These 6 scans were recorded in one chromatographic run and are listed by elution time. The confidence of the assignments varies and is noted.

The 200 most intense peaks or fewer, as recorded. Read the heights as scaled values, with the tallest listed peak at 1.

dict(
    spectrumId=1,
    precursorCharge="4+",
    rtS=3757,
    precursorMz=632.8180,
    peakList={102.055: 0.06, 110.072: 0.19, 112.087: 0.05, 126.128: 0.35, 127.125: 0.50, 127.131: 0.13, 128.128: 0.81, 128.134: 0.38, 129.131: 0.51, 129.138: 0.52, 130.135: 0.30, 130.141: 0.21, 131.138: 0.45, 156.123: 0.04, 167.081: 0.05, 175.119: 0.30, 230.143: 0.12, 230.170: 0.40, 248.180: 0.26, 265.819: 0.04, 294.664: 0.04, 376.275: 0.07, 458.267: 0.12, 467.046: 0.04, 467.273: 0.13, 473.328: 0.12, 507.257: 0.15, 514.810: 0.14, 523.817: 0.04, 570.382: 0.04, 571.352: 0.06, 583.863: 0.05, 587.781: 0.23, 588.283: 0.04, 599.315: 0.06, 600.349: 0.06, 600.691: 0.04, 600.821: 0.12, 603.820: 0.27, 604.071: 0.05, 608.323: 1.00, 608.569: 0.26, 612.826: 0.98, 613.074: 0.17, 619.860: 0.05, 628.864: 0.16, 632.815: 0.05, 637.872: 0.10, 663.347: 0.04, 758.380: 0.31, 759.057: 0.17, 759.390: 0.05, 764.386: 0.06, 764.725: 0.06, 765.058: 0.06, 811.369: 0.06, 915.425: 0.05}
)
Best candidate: (tmt)-GS(ph)SK(tmt)DLLDNQSQEEQRR (weak); alternatively (tmt)-GSS(ph)K(tmt)DLLDNQSQEEQRR (weak)
Protein's organism: Mus musculus
Fragment annotation for the leading candidate:
- p-H3PO4++++, 608.323
- tag reporter, 128.128
- tag reporter, 129.138
- tag reporter, 129.131
- tag reporter, 127.125
- tag reporter, 131.138
- cleaved tag, 230.170
- tag reporter, 128.134
- tag reporter, 126.128
- y12++, 758.380
- tag reporter, 130.135
- y1, 175.119
- p-H3PO4++++ isotope, 608.569
- y9++, 587.781
- tag reporter, 130.141
- b8-H3PO4++, 628.864
- b5++, 507.257
- b6-H3PO4++, 514.810
- tag reporter, 127.131
- b5-H3PO4++, 458.267
- y3++, 230.143
- imm E, 102.055
- b7-H3PO4++, 571.352
- imm R-NH3, 112.087
- p++++, 632.815
- y7-NH3, 915.425
- y14+++, 663.347
- y4++, 294.664
- y9++ isotope, 588.283

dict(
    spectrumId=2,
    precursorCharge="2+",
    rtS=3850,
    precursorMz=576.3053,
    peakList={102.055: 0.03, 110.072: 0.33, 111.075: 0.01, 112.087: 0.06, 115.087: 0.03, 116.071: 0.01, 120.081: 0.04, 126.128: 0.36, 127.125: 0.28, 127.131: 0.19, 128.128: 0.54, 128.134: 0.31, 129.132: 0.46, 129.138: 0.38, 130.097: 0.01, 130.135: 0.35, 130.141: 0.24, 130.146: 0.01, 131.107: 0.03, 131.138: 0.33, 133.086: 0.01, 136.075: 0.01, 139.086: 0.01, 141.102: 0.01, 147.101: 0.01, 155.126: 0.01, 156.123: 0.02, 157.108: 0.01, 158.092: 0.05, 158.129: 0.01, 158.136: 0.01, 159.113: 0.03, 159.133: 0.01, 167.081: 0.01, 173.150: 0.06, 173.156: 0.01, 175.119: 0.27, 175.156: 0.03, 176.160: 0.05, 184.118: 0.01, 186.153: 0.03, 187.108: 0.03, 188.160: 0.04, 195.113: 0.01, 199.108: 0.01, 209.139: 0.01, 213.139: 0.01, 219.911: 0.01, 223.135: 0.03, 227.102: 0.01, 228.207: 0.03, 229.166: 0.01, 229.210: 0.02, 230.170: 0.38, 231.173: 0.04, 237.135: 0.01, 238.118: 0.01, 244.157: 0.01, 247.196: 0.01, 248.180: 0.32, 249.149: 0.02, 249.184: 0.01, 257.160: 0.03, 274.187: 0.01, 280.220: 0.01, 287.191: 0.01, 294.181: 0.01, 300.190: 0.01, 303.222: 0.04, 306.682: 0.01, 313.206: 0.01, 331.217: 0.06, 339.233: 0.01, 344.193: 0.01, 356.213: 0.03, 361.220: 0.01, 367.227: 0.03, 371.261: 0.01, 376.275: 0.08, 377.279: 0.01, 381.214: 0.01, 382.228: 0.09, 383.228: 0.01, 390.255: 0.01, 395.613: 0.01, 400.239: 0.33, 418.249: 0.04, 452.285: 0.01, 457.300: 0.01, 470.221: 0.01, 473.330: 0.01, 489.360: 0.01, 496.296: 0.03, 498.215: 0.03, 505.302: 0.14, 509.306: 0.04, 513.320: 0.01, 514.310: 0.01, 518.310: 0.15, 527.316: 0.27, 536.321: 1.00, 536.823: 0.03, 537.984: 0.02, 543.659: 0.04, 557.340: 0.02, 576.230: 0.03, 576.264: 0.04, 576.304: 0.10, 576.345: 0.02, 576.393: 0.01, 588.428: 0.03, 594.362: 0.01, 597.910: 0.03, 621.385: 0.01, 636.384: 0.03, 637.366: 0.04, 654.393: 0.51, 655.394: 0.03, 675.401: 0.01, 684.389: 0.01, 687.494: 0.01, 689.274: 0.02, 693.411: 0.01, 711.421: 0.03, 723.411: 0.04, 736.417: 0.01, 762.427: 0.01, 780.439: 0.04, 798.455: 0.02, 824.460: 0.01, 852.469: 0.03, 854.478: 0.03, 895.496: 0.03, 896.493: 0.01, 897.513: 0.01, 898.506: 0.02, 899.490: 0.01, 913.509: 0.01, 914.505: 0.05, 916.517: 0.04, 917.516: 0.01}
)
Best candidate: (tmt)-TS(ph)PPVSVR (very strong)
Monoisotopic mass: 1150.5950 Da
Bond coverage: 6 of 7
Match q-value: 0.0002
Protein's organism: Mus musculus
Fragment annotation:
- tag reporter, 128.128
- y6, 654.393
- tag reporter, 129.132
- tag reporter, 129.138
- cleaved tag, 230.170
- tag reporter, 126.128
- tag reporter, 130.135
- b2-H3PO4, 400.239
- tag reporter, 131.138
- tag reporter, 128.134
- tag reporter, 127.125
- y1, 175.119
- p-H3PO4++, 527.316
- tag reporter, 130.141
- tag reporter, 127.131
- p++, 576.304
- b1, 331.217
- imm R-NH3, 112.087
- y1-NH3, 158.092
- b6-H3PO4, 780.439
- y7-H3PO4, 723.411
- cleaved tag isotope, 231.173
- a1, 303.222
- y6-NH3, 637.366
- y6-H2O, 636.384
- b2, 498.215
- y2-NH3, 257.160
- y6 isotope, 655.394
- y5, 557.340
- a2, 470.221
- y1-H2O, 157.108
- tag reporter, 130.146
- y2, 274.187
- PPV internal, 294.181
- y3-NH3, 344.193
- y3, 361.220
- b5-H3PO4, 693.411
- PVSV internal, 383.228
- PPVS internal, 381.214

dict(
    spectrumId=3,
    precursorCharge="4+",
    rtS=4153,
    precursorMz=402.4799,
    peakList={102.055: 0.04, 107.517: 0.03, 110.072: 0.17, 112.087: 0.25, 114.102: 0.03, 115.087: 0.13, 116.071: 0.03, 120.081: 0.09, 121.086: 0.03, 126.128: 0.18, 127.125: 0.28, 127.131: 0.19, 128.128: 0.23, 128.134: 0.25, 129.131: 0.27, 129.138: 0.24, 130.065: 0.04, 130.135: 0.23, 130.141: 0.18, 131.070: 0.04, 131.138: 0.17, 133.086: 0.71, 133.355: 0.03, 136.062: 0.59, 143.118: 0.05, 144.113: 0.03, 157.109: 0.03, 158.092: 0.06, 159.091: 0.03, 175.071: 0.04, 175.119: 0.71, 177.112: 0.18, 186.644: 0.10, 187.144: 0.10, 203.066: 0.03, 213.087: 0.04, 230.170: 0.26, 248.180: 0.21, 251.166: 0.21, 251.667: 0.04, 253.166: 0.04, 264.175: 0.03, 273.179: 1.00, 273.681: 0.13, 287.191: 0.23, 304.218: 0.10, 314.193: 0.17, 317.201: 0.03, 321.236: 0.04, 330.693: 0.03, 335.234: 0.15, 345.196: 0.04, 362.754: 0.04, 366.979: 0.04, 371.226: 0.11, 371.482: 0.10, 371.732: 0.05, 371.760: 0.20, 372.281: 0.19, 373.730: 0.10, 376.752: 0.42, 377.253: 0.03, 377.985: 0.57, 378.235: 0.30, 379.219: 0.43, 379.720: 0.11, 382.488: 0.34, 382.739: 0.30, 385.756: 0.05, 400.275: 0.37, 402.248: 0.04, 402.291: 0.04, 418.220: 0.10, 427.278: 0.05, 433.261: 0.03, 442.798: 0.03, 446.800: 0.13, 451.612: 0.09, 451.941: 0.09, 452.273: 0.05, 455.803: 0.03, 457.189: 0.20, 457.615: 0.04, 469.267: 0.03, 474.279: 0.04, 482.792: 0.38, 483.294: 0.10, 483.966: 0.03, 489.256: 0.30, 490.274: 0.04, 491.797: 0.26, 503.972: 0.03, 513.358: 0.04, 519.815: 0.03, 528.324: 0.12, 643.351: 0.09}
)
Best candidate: (tmt)-GILRT(ph)PDTIRR (very strong)
Monoisotopic mass: 1605.8919 Da
Bond coverage: 8 of 10
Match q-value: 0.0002
Fragment annotation:
- y4++, 273.179
- y1, 175.119
- p-H3PO4++++, 377.985
- y6++, 379.219
- b5-H3PO4++, 376.752
- b7-H3PO4++, 482.792
- b2, 400.275
- p-H3PO4++++ isotope, 378.235
- tag reporter, 127.125
- tag reporter, 129.131
- cleaved tag, 230.170
- imm R-NH3, 112.087
- tag reporter, 128.134
- tag reporter, 129.138
- tag reporter, 130.135
- tag reporter, 128.128
- b1, 287.191
- a2, 372.281
- tag reporter, 127.131
- tag reporter, 130.141
- tag reporter, 126.128
- tag reporter, 131.138
- y2-NH3, 314.193
- b4++, 335.234
- y4++ isotope, 273.681
- y4-NH3, 528.324
- y6++ isotope, 379.720
- b7-H3PO4++ isotope, 483.294
- y5-NH3, 643.351
- y1-NH3, 158.092
- y3-NH3, 427.278
- b3, 513.358
- PD internal, 213.087
- y1-H2O, 157.109
- b5-H3PO4++ isotope, 377.253
- y4-H2O++, 264.175
- y5++, 330.693

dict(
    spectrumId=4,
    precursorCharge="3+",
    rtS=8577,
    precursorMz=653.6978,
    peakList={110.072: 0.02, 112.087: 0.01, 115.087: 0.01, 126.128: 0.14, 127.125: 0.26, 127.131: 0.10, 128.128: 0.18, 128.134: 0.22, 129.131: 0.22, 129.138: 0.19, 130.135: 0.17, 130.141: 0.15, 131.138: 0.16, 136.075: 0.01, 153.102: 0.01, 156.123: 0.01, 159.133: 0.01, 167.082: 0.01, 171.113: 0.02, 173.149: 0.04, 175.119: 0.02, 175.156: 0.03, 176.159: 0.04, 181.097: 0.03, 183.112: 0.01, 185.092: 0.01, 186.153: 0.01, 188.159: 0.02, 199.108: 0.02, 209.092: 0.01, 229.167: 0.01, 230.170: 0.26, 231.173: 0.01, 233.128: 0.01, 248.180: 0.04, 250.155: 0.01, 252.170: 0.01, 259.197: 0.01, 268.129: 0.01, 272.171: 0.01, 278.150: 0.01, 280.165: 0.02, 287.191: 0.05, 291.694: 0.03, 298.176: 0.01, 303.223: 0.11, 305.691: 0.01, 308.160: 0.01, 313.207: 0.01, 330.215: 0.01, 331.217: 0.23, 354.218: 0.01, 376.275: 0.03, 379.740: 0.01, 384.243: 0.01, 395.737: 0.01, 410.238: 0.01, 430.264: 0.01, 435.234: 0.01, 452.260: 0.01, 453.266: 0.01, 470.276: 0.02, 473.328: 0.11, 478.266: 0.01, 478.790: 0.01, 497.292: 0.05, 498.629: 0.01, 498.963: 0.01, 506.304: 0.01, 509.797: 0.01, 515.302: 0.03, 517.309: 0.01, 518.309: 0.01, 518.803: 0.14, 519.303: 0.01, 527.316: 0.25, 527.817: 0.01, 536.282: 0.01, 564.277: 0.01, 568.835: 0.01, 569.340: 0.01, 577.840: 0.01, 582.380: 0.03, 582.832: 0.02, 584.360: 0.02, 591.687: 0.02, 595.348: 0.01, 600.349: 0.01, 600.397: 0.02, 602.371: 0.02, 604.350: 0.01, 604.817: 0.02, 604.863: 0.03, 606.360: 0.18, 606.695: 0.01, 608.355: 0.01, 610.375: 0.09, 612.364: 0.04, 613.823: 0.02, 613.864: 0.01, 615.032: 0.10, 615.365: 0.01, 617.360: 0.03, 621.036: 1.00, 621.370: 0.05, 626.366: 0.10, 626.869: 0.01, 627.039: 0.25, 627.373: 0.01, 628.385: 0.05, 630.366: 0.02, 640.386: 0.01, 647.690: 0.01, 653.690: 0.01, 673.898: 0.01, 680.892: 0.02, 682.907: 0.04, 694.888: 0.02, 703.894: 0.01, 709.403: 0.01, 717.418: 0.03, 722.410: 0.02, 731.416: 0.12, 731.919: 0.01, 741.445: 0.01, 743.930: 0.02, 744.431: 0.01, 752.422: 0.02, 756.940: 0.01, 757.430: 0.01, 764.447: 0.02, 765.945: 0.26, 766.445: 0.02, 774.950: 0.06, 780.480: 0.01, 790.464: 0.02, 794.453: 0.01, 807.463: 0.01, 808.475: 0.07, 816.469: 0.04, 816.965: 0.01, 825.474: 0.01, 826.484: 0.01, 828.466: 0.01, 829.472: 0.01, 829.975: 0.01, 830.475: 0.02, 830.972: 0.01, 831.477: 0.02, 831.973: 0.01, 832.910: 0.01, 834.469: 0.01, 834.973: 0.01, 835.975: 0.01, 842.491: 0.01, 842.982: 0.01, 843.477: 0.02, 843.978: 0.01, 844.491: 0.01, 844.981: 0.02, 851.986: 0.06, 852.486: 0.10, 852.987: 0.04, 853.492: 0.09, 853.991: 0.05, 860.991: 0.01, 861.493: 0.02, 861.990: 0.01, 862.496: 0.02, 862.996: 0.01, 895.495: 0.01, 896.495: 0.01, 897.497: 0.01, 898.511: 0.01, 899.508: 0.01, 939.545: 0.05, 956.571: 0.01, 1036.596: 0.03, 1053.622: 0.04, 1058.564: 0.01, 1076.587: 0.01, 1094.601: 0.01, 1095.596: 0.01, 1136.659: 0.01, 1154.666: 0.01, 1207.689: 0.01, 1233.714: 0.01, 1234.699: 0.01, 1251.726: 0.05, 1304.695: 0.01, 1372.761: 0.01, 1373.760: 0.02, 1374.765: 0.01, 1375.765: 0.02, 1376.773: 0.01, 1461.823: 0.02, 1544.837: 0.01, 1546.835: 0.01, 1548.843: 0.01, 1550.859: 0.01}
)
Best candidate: (tmt)-TPSLPT(ph)PPTREPK(tmt) (strong); alternatively (tmt)-TPS(ph)LPTPPTREPK(tmt) (very weak)
Monoisotopic mass: 1958.0644 Da
Bond coverage: 10 of 12
Protein's organism: Mus musculus
Fragment annotation for the leading candidate:
- p-H3PO4+++, 621.036
- y12-H3PO4++, 765.945
- tag reporter, 127.125
- cleaved tag, 230.170
- y7++, 527.316
- b1, 331.217
- tag reporter, 128.134
- tag reporter, 129.131
- tag reporter, 129.138
- tag reporter, 128.128
- tag reporter, 130.135
- tag reporter, 131.138
- tag reporter, 130.141
- tag reporter, 126.128
- y7-NH3++, 518.803
- y2, 473.328
- a1, 303.223
- tag reporter, 127.131
- b4-H2O, 610.375
- b6-H3PO4, 808.475
- b4, 628.385
- p-H3PO4+++ isotope, 621.370
- b3-H2O, 497.292
- y6-NH3, 939.545
- y7, 1053.622
- y9-H3PO4++, 617.360
- PT-H2O internal, 181.097
- y1, 376.275
- y11-H3PO4++, 717.418
- y7-NH3, 1036.596
- b3, 515.302
- PSL-H2O internal, 280.165
- y3-H2O, 584.360
- y3, 602.371
- y12-H3PO4++ isotope, 766.445
- y6-NH3++, 470.276
- PT-CO internal, 171.113
- b10-H3PO4++, 630.366
- PT internal, 199.108
- b11-H3PO4++, 694.888
- PS-H2O internal, 167.082
- y6, 956.571
- y9-H3PO4, 1233.714
- y7++ isotope, 527.817
- y4-NH3, 741.445
- PS internal, 185.092
- p+++, 653.690
- y7-H2O++, 518.309
- y5-NH3, 842.491
- y6++, 478.790
- y8-H3PO4++, 568.835
- PSL internal, 298.176
- y8-H3PO4++ isotope, 569.340
- y5++, 430.264
- p-H2O+++, 647.690
- y4++, 379.740
- PPTR internal, 452.260
- imm R-NH3, 112.087
- y8-H3PO4, 1136.659
- cleaved tag isotope, 231.173
- y7-NH3++ isotope, 519.303
- y10-H3PO4++, 673.898

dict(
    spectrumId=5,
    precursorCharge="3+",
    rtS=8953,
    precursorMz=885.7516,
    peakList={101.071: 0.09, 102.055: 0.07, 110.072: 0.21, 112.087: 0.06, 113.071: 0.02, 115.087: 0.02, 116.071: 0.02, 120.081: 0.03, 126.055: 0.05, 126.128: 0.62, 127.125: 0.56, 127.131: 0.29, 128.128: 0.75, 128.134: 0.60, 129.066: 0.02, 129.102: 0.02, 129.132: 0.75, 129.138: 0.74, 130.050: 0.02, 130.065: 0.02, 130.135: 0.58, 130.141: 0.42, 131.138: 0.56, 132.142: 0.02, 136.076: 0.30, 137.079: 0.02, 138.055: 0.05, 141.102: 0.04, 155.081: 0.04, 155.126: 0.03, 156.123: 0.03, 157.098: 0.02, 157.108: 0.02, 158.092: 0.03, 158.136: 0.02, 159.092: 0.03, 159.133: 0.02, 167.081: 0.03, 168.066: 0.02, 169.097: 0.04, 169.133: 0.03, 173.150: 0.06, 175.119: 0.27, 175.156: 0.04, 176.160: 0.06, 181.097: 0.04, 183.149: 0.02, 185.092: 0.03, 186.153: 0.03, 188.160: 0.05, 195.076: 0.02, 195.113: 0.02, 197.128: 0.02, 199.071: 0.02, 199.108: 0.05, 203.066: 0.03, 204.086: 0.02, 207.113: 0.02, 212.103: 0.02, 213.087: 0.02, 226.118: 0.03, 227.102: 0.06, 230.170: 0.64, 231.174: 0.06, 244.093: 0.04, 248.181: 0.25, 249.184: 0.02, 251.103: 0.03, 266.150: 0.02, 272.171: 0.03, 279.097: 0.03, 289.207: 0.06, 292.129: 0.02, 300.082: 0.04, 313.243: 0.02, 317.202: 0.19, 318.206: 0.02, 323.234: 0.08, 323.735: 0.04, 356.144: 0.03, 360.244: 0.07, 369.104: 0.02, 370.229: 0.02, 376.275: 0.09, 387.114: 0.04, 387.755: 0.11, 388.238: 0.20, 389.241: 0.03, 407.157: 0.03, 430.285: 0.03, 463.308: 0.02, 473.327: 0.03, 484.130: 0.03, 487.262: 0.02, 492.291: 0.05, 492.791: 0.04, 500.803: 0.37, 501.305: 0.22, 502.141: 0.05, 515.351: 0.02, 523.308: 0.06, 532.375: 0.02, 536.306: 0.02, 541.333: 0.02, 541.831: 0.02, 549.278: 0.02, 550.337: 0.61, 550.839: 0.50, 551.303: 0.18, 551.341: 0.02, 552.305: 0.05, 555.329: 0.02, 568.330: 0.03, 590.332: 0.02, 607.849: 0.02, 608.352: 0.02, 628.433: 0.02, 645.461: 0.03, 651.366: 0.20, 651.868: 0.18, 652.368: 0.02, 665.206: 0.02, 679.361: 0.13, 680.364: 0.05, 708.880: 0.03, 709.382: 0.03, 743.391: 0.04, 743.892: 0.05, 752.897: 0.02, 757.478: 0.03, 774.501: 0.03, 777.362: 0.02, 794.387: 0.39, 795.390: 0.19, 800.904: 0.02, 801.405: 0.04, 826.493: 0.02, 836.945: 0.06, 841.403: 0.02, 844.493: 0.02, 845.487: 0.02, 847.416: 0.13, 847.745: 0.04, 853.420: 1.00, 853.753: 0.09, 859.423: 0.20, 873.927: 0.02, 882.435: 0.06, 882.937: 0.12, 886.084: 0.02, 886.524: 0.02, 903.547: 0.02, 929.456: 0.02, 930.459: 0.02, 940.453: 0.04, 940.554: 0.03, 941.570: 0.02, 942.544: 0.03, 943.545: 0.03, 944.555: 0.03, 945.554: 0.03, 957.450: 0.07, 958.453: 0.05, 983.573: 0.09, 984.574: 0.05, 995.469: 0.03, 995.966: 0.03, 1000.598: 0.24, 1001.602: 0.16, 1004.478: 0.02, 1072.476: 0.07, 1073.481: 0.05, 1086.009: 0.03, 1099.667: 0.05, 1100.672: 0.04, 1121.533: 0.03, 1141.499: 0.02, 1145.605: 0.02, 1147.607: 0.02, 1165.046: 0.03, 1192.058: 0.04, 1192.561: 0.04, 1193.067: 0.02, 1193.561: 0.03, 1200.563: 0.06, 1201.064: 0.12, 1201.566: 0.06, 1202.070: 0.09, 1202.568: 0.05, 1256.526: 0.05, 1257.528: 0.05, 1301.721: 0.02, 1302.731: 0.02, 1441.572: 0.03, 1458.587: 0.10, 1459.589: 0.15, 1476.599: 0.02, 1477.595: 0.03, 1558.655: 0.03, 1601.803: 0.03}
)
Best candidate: (tmt)-SAYQDYDS(ph)DSDVPEELK(tmt)R (strong)
Monoisotopic mass: 2654.2155 Da
Bond coverage: 17 of 17
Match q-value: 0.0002
Protein's organism: Mus musculus
Fragment annotation:
- tag reporter, 129.132
- tag reporter, 128.128
- tag reporter, 129.138
- cleaved tag, 230.170
- tag reporter, 126.128
- y7++, 550.337
- tag reporter, 128.134
- tag reporter, 130.135
- tag reporter, 127.125
- tag reporter, 131.138
- y7++ isotope, 550.839
- tag reporter, 130.141
- b5, 794.387
- y6++, 500.803
- imm Y, 136.076
- tag reporter, 127.131
- y1, 175.119
- y6, 1000.598
- y6++ isotope, 501.305
- b2, 388.238
- y9++, 651.366
- b5 isotope, 795.390
- b1, 317.202
- b3, 551.303
- y9++ isotope, 651.868
- y6 isotope, 1001.602
- b11-H3PO4 isotope, 1459.589
- b4, 679.361
- y4++, 387.755
- b11-H3PO4, 1458.587
- imm Q, 101.071
- y6-NH3, 983.573
- y3++, 323.234
- b6, 957.450
- imm E, 102.055
- a2, 360.244
- b7, 1072.476
- PE internal, 227.102
- a3, 523.308
- a1, 289.207
- y13-H3PO4++, 882.435
- cleaved tag isotope, 231.174
- imm R-NH3, 112.087
- b9-H3PO4, 1256.526
- y6-NH3 isotope, 984.574
- y6-NH3++, 492.291
- y7, 1099.667
- b7 isotope, 1073.481
- b3 isotope, 552.305
- b9-H3PO4 isotope, 1257.528
- b6 isotope, 958.453
- y11-H3PO4++ isotope, 743.892
- PE-CO internal, 199.108
- b4 isotope, 680.364
- QD internal, 244.093
- y6-NH3++ isotope, 492.791
- y7 isotope, 1100.672
- y11-H3PO4++, 743.391
- y3++ isotope, 323.735
- PEE internal, 356.144
- y4, 774.501
- y3, 645.461
- y10++, 708.880
- y1-NH3, 158.092
- y10++ isotope, 709.382
- b2 isotope, 389.241
- DY internal, 279.097
- DY-CO internal, 251.103
- y4-NH3, 757.478
- VP-CO internal, 169.133
- YQD internal, 407.157
- DS internal, 203.066
- b1 isotope, 318.206
- imm Y isotope, 137.079
- y8++ isotope, 608.352
- y3-NH3, 628.433
- y2-NH3, 515.351
- y9, 1301.721
- b5-NH3, 777.362
- YQ internal, 292.129
- y5, 903.547
- a6, 929.456
- y7++ 2nd isotope, 551.341
- b8-H3PO4, 1141.499
- y9++ 2nd isotope, 652.368
- y7-H2O++, 541.333
- tag reporter isotope, 132.142
- y9 isotope, 1302.731
- VP internal, 197.128
- y12-H3PO4++, 800.904
- y7-H2O++ isotope, 541.831
- b2-H2O, 370.229
- y8++, 607.849
- y1-H2O, 157.108
- y2, 532.375
- a6 isotope, 930.459

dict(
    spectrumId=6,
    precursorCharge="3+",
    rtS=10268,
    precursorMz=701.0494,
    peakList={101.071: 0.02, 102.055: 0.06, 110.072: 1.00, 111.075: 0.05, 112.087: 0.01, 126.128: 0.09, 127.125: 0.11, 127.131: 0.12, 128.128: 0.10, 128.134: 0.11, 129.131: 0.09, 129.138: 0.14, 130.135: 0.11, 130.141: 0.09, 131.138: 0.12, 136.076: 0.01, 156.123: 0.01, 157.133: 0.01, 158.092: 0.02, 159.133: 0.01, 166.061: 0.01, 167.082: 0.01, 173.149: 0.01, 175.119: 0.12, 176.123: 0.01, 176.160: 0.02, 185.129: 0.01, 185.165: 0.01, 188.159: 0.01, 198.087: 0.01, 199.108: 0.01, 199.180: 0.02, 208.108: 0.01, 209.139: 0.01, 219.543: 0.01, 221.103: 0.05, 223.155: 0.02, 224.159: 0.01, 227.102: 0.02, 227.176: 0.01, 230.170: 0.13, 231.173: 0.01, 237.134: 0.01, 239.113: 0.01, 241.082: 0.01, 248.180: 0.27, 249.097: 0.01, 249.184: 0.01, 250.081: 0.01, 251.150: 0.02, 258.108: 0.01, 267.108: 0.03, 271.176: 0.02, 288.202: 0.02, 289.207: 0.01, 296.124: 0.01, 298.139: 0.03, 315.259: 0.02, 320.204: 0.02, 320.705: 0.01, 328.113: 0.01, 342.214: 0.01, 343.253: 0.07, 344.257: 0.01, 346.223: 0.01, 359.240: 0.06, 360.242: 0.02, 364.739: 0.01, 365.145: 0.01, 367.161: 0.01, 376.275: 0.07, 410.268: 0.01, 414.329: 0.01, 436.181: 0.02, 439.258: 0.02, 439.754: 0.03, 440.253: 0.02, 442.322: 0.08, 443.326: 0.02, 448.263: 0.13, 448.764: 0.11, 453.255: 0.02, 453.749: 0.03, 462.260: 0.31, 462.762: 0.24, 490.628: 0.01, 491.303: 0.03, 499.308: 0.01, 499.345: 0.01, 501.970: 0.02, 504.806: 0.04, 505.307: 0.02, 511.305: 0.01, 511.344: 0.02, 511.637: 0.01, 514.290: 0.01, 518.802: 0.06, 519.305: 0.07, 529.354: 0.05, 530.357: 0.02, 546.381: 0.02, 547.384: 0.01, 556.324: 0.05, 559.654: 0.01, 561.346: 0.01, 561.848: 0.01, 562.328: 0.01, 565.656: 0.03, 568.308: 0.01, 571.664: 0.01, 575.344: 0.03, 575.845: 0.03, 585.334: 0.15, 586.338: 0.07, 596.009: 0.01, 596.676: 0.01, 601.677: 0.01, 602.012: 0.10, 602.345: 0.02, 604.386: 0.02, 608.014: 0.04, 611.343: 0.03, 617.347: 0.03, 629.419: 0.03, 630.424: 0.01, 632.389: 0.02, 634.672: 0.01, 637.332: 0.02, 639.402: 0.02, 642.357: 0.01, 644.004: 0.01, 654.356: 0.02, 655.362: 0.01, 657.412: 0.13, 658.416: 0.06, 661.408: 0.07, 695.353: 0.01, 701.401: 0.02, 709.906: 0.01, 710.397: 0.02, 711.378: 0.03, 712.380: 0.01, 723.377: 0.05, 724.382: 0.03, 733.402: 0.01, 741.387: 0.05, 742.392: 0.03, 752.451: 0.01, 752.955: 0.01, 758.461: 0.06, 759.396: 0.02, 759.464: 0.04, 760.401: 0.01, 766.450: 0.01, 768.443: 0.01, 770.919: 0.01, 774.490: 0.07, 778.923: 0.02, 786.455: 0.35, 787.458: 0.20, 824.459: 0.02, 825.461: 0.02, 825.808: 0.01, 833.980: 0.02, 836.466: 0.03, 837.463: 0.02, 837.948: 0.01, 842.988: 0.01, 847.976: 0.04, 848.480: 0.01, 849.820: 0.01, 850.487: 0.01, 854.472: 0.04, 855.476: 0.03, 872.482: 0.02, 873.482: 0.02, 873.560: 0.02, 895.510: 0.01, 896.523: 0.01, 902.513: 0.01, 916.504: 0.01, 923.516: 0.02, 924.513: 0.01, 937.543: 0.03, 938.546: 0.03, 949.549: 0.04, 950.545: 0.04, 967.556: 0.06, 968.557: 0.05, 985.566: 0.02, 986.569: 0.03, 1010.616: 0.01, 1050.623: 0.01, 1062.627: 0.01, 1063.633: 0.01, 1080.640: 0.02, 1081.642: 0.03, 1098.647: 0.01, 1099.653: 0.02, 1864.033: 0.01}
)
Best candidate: (tmt)-LVSQEHLLLSS(ph)PEALR (strong); alternatively (tmt)-LVSQEHLLLS(ph)SPEALR (very weak)
Monoisotopic mass: 2100.1183 Da
Bond coverage: 12 of 15
Protein's organism: Mus musculus
Fragment annotation for the leading candidate:
- imm H, 110.072
- b5, 786.455
- b6++, 462.260
- b6++ isotope, 462.762
- b5 isotope, 787.458
- y5, 585.334
- tag reporter, 129.138
- cleaved tag, 230.170
- b4, 657.412
- y1, 175.119
- tag reporter, 131.138
- tag reporter, 127.131
- tag reporter, 128.134
- tag reporter, 130.135
- tag reporter, 127.125
- tag reporter, 128.128
- tag reporter, 129.131
- tag reporter, 126.128
- tag reporter, 130.141
- b2, 442.322
- b1, 343.253
- b7++ isotope, 519.305
- y5 isotope, 586.338
- imm E, 102.055
- y9-H3PO4, 967.556
- b7++, 518.802
- a5, 758.461
- y3, 359.240
- b4 isotope, 658.416
- b3, 529.354
- imm H isotope, 111.075
- y7-H3PO4, 741.387
- y9-H3PO4 isotope, 968.557
- a5 isotope, 759.464
- y8-H3PO4, 854.472
- PEA internal, 298.139
- a4, 629.419
- y8-H3PO4 isotope, 855.476
- b8++, 575.344
- y7-H3PO4 isotope, 742.392
- b6-NH3++, 453.749
- EH internal, 267.108
- b8++ isotope, 575.845
- b6, 923.516
- b3-H2O, 511.344
- a1, 315.259
- LL-CO internal, 199.180
- b2 isotope, 443.326
- y1-NH3, 158.092
- HL-CO internal, 223.155
- y6-H3PO4, 654.356
- HL internal, 251.150
- y2, 288.202
- y10-H3PO4, 1080.640
- y3 isotope, 360.242
- b6-H2O++, 453.255
- b3 isotope, 530.357
- imm Q, 101.071
- b4-H2O, 639.402
- PE internal, 227.102
- y2-NH3, 271.176
- AL-CO internal, 157.133
- EH-H2O internal, 249.097
- LL internal, 227.176
- y5-NH3, 568.308
- y6-H3PO4 isotope, 655.362
- a4 isotope, 630.424
- b1 isotope, 344.257
- AL internal, 185.129
- y3-NH3, 342.214
- b6 isotope, 924.513
- y2 isotope, 289.207
- a2, 414.329
- QE internal, 258.108
- y1 isotope, 176.123
- PE-CO internal, 199.108
- cleaved tag isotope, 231.173
- b5-H2O, 768.443
- HL-CO internal isotope, 224.159
- imm R-NH3, 112.087
- EH-CO internal, 239.113

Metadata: Taxon: Mus musculus. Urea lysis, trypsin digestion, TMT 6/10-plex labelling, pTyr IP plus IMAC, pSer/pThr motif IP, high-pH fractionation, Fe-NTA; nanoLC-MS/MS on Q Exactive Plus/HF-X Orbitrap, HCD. Conditions of this sample: method: TMT labelled, phosphopeptide enrichment, LC-MS/MS. The digesting enzyme was trypsin. Precursor fragmentation: HCD.